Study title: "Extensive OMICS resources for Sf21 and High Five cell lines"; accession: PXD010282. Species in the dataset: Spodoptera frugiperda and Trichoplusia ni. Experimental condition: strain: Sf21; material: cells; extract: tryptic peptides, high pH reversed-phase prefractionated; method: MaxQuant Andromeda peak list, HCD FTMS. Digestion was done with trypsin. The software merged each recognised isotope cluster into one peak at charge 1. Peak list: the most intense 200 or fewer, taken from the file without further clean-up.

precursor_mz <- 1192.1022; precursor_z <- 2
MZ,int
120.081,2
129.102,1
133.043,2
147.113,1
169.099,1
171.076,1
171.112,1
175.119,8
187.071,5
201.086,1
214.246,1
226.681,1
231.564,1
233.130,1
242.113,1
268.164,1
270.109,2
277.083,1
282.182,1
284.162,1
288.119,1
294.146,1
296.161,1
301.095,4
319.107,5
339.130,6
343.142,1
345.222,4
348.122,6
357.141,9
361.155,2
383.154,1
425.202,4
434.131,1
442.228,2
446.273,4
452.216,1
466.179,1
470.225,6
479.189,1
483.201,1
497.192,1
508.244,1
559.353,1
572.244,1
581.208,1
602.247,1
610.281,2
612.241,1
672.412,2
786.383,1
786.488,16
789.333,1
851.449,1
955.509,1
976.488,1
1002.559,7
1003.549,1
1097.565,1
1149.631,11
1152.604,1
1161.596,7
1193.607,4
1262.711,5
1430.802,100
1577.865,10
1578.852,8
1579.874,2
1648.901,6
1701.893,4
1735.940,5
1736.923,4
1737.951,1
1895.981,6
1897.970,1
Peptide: DATSLC(+57.02)SAFPALFTDNLLTAVR
Estimated confidence: almost certain
Modified residues: carbamidomethylation on C6
Share of listed intensity explained: 71%
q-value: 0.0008
Precursor neutral mass: 2382.190 Da
Order not fixed by the main ion series: D1-A2, S4-L5, P10-A11, T14-D15, N16-L17, A20-V21
What each peak is: 175.119 [y1], 345.222 [y3], 446.273 [y4], 559.353 [y5], 786.488 [y7], 1002.559 [y9], 1149.631 [y10], 1262.711 [y11], 1430.802 [y13], 1577.865 [y14], 1648.901 [y15], 1735.940 [y16], 1895.981 [y17], 187.071 [b2], 288.119 [b3], 270.109 [b3-H2O], 357.141 [b4-H2O], 470.225 [b5-H2O], 169.099 [int PA], 171.112 [int AV], 282.182 [int PAL], 301.095 [int C(+57.02)SA-H2O], 319.107 [int C(+57.02)SA], 343.142 [int SLC(+57.02)-H2O], 361.155 [int SLC(+57.02)], 466.179 [int C(+57.02)SAF], 120.081 [imm(F)], 133.043 [imm(C(cam))]